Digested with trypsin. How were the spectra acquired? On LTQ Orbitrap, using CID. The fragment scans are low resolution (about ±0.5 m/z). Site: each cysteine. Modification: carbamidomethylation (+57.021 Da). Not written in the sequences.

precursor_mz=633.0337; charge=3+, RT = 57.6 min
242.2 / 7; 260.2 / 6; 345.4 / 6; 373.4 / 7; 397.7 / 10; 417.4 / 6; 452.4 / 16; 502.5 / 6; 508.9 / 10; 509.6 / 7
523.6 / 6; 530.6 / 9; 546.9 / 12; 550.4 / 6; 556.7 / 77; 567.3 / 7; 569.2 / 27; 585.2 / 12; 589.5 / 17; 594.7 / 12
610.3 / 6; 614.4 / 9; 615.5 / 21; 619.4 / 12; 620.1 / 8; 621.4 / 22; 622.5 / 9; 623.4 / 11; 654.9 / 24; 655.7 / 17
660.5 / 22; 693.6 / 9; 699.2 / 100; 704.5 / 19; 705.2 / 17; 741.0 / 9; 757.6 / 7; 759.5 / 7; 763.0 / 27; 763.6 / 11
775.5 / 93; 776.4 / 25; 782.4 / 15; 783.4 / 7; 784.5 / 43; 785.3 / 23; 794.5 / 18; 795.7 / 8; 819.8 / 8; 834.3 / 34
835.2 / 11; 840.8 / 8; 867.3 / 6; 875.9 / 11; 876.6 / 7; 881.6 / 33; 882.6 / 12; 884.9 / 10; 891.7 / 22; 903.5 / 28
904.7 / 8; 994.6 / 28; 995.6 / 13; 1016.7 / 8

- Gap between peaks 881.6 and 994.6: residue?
  The spacing of 113.0 matches leucine or isoleucine (L/I), whose residue mass is 113.1.

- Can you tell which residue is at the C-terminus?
  Lysine, K.

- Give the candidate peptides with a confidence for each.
  GSDLKPAIVIKDASGNIAK [very high]

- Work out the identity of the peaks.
  502.5  y5
589.5  y6
660.5  y7
775.5  y8
903.5  y9
452.4  y9++
1016.7  y10
508.9  y10++
699.2  y14++
763.0  y15++
819.8  y16++
546.9  y16+++
585.2  y17+++
260.2  b3
782.4  b8
881.6  b9
994.6  b10
619.4  b12++
654.9  b13++
875.9  b18++
776.4  y8 iso1
783.4  b8 iso1
882.6  b9 iso1
904.7  y9 iso1
995.6  b10 iso1

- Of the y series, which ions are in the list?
  y5, y6, y7, y8, y9, y10, y14, y15, y16 and y17.

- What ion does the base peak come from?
  You are looking at y14++ at m/z 699.2, which corresponds to the last 14 residues (PAIVIKDASGNIAK), charge 2+.